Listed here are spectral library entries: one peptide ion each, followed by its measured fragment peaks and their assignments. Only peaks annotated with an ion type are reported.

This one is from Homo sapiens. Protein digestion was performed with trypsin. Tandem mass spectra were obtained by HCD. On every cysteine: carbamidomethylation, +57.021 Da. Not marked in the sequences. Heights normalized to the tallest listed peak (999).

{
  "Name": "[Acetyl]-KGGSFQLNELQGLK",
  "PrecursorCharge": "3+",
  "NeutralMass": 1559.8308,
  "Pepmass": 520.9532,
  "MZ": [101.072, 102.055, 120.081, 129.102, 130.086, 143.118, 147.113, 171.113, 186.087, 216.098, 226.082, 228.134, 235.108, 242.150, 244.093, 260.197, 276.134, 285.158, 299.171, 317.218, 339.165, 354.177, 355.158, 357.177, 372.188, 427.267, 428.252, 445.278, 491.261, 501.245, 503.262, 519.259, 558.361, 629.304, 630.291, 647.315, 669.394, 687.404, 732.402, 742.387, 743.378, 760.402, 784.420, 801.447, 897.508, 914.536],
  "h": [353, 162, 999, 442, 360, 87, 495, 92, 102, 83, 89, 126, 326, 135, 213, 133, 73, 70, 238, 591, 66, 175, 73, 147, 243, 184, 345, 282, 116, 267, 70, 449, 364, 122, 193, 366, 96, 262, 59, 57, 76, 96, 161, 463, 93, 124],
  "ann": ["immonium Q", "immonium E", "immonium F", "y1-H2O", "y1-NH3", "a1", "y1", "b1", "internal QG", "internal NE-CO", "internal NE-H2O", "b2", "internal SF", "internal QL", "internal NE", "y2", "internal FQ", "b3", "internal LQG", "y3", "internal LNE-H2O", "b4-H2O", "b4-NH3", "internal LNE", "b4", "y4-H2O", "y4-NH3", "y4", "a5", "b5-H2O", "internal FQLN", "b5", "y5", "b6-H2O", "b6-NH3", "b6", "y6-H2O", "y6", "a7", "b7-H2O", "b7-NH3", "b7", "y7-NH3", "y7", "y8-NH3", "y8"]
}
Assignment confidence: 0.99

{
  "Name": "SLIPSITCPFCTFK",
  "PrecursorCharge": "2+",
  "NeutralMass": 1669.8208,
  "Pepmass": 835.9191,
  "MZ": [120.081, 129.103, 130.086, 133.044, 147.113, 157.097, 167.082, 173.129, 183.113, 183.150, 185.092, 187.144, 197.129, 201.123, 211.145, 215.140, 217.135, 245.129, 262.086, 280.165, 294.183, 298.176, 314.208, 395.229, 399.226, 405.159, 506.210, 555.261, 559.256, 679.320, 702.331, 799.379, 959.411, 1060.460, 1173.546, 1260.573, 1357.628],
  "h": [437, 271, 191, 52, 263, 218, 283, 790, 59, 140, 484, 50, 85, 999, 87, 85, 56, 32, 72, 280, 95, 185, 115, 63, 104, 81, 57, 163, 69, 145, 73, 783, 418, 688, 235, 293, 738],
  "ann": ["immonium F", "y1-H2O", "y1-NH3", "immonium C(cam)", "y1", "internal PS-CO", "internal PS-H2O", "a2", "b2-H2O", "internal IP-CO", "internal PS", "internal IT-CO", "internal IT-H2O", "b2", "internal IP", "internal IT", "internal PF-CO", "internal PF", "internal TC", "internal IPS-H2O", "y2", "internal IPS", "b3", "y3", "internal PSIT", "internal CPF", "internal TCPF", "y4", "internal PSITC", "y11++", "y5", "y6", "y7", "y8", "y9", "y10", "y11"]
}
Assignment confidence: 0.99

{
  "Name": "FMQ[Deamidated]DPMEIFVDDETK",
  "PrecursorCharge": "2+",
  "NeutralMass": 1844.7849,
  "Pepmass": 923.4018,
  "MZ": [129.103, 130.086, 201.105, 229.100, 245.077, 248.160, 251.121, 261.090, 261.160, 279.117, 358.142, 376.116, 471.227, 492.234, 523.184, 607.257, 662.306, 853.393, 966.471, 1095.531, 1323.604, 1438.636, 1567.682],
  "h": [99, 32, 61, 43, 41, 52, 999, 82, 34, 428, 216, 85, 64, 73, 203, 257, 90, 605, 346, 185, 856, 185, 146],
  "ann": ["y1-H2O", "y1-NH3", "internal PM-CO", "internal PM", "internal Q[Deamidated]D", "y2", "a2", "internal MQ[Deamidated]", "internal IF", "b2", "internal PME", "internal MQ[Deamidated]D", "internal PMEI", "y4", "b4", "y5", "y11++", "y7", "y8", "y9", "y11", "y12", "y13"]
}
Assignment confidence: 0.99

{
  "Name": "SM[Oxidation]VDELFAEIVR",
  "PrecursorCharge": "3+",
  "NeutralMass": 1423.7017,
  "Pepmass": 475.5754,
  "MZ": [120.081, 158.093, 171.077, 173.093, 175.119, 185.165, 191.118, 201.087, 213.160, 215.103, 215.139, 217.064, 219.114, 235.075, 243.135, 245.077, 247.112, 257.161, 274.188, 294.180, 314.172, 316.133, 334.144, 344.146, 348.157, 358.162, 362.139, 367.714, 370.245, 385.172, 387.272, 431.161, 449.171, 457.229, 498.304, 514.211, 516.315, 550.219, 560.202, 569.342, 570.328, 578.214, 587.353, 627.298, 663.304, 673.287, 691.298, 716.411, 734.421, 774.367, 820.357, 838.367, 847.511],
  "h": [999, 30, 10, 65, 244, 23, 76, 111, 14, 33, 23, 24, 76, 205, 29, 40, 22, 86, 146, 21, 45, 21, 85, 55, 35, 51, 27, 20, 26, 12, 452, 42, 117, 27, 69, 27, 622, 29, 101, 36, 23, 184, 972, 82, 59, 86, 140, 11, 303, 14, 14, 27, 14],
  "ann": ["immonium F", "y1-NH3", "b2-CH4SO", "internal AE-CO", "y1", "internal IV-CO", "internal FA-CO", "internal AE", "internal IV", "internal VD", "internal EL-CO", "b2-H2O", "internal FA", "b2", "internal EL", "internal DE", "internal M[Oxidation]V", "y2-NH3", "y2", "y5++", "internal AEI", "b3-H2O", "b3", "internal VDE", "internal FAE", "internal DEL", "internal M[Oxidation]VD", "y6++", "y3-NH3", "b4-CH4SO", "y3", "b4-H2O", "b4", "internal VDEL", "y4-H2O", "b5-CH4SO", "y4", "a5", "b5-H2O", "y5-H2O", "y5-NH3", "b5", "y5", "b6-CH4SO", "a6", "b6-H2O", "b6", "y6-H2O", "y6", "b7-CH4SO", "b7-H2O", "b7", "y7"]
}
Assignment confidence: 0.99

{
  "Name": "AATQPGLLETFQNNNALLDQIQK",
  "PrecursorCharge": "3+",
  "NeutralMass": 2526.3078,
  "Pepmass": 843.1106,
  "MZ": [101.071, 115.087, 120.081, 129.103, 130.086, 143.082, 147.113, 226.119, 244.129, 257.161, 258.144, 268.165, 275.171, 283.139, 301.150, 354.177, 357.178, 381.249, 388.256, 470.261, 499.286, 510.296, 516.312, 611.342, 621.342, 631.343, 639.346, 744.427, 857.510, 928.545, 1042.596, 1156.633],
  "h": [482, 271, 999, 290, 257, 690, 348, 617, 275, 286, 484, 694, 464, 186, 80, 500, 438, 251, 310, 186, 237, 307, 376, 144, 69, 743, 80, 700, 599, 314, 75, 145],
  "ann": ["immonium Q", "a2", "immonium F", "y1-H2O", "y1-NH3", "b2", "y1", "b3-H2O", "b3", "y2-H2O", "y2-NH3", "internal PGL", "y2", "internal QPG", "internal ATQ", "b4-H2O", "internal LDQ", "internal PGLL", "y3", "internal LLDQ", "y4-NH3", "internal PGLLE", "y4", "internal PGLLET", "b7-H2O", "y5", "b7", "y6", "y7", "y8", "y9", "y10"]
}
Assignment confidence: 0.99